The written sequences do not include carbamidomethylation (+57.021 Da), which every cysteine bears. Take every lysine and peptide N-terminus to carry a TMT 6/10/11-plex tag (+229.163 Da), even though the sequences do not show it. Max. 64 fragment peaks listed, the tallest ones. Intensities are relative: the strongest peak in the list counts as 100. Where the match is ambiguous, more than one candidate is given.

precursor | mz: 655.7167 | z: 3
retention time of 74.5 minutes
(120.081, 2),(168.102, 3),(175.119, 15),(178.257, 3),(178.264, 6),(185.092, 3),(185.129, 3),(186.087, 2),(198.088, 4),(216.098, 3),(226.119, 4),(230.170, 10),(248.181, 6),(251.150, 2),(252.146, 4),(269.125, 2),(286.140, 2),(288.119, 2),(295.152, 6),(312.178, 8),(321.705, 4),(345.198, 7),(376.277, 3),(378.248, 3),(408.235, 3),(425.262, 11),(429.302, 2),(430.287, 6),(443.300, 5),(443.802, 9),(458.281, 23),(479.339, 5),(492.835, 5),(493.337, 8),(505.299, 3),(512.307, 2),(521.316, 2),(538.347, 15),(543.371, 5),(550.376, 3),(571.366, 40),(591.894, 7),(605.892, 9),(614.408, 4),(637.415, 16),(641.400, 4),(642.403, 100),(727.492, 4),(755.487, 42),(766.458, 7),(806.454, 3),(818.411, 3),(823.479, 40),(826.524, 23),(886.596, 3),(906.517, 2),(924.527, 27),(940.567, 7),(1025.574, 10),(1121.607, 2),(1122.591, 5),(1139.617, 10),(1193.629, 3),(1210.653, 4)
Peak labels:
y1 +R	175.119
y2 +H	312.178
y3 +L	425.262
y4 +L	538.347
y5 +V	637.415
y6 +E	766.458
y7 +G	823.479
y8 +T	924.527
y9 +T	1025.574
y10 +N	1139.617
y11 +A	1210.653
b1 +D	345.198
b2 +L	458.281
b3 +I	571.366
b4 +A	642.403
b5 +L	755.487
b6 +A	826.524
b7 +N	940.567
y2-NH3	295.152
y3-NH3	408.235
y4-NH3	521.316
y7-NH3	806.454
y8-H2O	906.517
y10-H2O	1121.607
y10-NH3	1122.591
y11-NH3	1193.629
a2	430.287
a3	543.371
a4	614.408
a5	727.492
internal-IA	185.129
internal-AN	186.087
internal-NT-H2O	198.088
internal-NT	216.098
internal-LH	251.150
internal-GEV	286.140
internal-TGE	288.119
tag ion	230.170
Best match: DLIALANTTGEVLLHR
Reliability: near certain
PTMs: only the fixed ones; Calculated monoisotopic mass: 1964.1258 Da; Mass error: +1.3 ppm; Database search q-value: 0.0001; Neutral mass: 1964.128 Da

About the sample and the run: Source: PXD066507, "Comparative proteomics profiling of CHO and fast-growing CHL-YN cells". Organism of origin: Cricetulus griseus. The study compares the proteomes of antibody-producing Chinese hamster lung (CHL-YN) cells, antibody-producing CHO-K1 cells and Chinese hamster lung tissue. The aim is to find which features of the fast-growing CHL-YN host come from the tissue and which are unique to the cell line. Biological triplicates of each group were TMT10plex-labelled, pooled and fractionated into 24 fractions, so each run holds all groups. Sample details: tmt channels: CHO-K1-IgG cells, CHL-YN-IgG cells, lung tissue (triplicates); fraction: 24. Peptides were generated by digestion with trypsin. Measured on Orbitrap Fusion Lumos (HCD).